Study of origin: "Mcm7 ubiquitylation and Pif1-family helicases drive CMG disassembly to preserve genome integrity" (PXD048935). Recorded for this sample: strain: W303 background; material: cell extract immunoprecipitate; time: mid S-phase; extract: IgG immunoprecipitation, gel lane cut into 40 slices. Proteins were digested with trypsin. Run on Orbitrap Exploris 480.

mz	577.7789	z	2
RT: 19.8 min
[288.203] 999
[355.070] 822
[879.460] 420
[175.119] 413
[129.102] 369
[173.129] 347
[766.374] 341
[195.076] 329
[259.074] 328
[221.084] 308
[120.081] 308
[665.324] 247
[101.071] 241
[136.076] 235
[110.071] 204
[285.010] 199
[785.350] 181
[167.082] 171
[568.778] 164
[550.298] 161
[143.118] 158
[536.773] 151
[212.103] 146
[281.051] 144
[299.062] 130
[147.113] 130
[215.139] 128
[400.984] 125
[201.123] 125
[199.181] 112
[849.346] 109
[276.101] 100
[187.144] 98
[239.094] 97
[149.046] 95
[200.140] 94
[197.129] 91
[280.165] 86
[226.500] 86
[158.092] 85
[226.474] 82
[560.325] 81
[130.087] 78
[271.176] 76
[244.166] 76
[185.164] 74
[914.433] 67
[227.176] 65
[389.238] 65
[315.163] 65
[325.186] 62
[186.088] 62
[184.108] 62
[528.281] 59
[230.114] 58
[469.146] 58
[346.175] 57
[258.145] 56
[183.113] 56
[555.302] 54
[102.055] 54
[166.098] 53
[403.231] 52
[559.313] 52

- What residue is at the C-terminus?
  Arginine [R].

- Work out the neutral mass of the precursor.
  Using (m/z − 1.00728) × 2, the mass is 1153.543 Da.

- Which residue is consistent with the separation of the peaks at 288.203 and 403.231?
  Peak-to-peak difference 115.028; matches aspartate (D), residue mass 115.027.

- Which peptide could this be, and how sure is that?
  QM[+15.9949]LTDFDIR
Estimated confidence: near certain
Other candidates: nothing close

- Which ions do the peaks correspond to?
  101.071 a1
120.081 imm(F)
158.092 y1-NH3
175.119 y1
212.103 b2-CH4SO
259.074 b2-NH3
271.176 y2-NH3
276.101 b2
288.203 y2
325.186 b3-CH4SO
403.231 y3
550.298 y4
568.778 parent-H2O^2
665.324 y5
766.374 y6
849.346 b7-H2O
879.460 y7

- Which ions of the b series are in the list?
  b2.

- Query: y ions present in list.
  y1, y2, y3, y4, y5, y6 and y7.

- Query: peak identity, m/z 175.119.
  The peak at m/z 175.119 is the ion y1, which here means the last residue (R), charge 1+.

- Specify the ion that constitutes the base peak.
  m/z 288.203 is assigned as y2, that is, the last 2 residues (IR), charge 1+.